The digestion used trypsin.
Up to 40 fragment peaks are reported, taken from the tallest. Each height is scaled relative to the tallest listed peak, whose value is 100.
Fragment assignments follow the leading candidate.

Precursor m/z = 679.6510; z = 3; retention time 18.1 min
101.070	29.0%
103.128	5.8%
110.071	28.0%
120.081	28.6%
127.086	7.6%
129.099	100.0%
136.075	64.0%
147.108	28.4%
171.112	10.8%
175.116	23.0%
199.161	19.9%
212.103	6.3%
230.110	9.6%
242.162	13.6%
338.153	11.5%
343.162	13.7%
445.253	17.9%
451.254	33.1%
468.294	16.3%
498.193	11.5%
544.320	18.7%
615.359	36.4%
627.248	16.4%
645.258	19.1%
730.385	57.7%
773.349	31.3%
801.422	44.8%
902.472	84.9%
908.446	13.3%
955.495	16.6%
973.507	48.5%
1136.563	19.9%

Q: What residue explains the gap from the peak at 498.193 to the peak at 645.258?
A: That is a gap of 147.065, so it matches phenylalanine (F) (residue mass 147.068).

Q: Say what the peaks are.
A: 101.070: imm. Q, 110.071: imm. H, 120.081: imm. F, 136.075: imm. Y, 171.112: internal AV, 175.116: y1, 445.253: y4, 498.193: b5, 544.320: y5, 615.359: y6, 627.248: b6-H2O, 645.258: b6, 730.385: y7, 801.422: y8, 902.472: y9, 955.495: y10-H2O, 973.507: y10, 1136.563: y11

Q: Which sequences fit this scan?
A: THDGSFQQYATADAVQAAR 99%

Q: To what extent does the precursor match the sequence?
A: Calculated m/z: 679.6522; error: -1.8 ppm.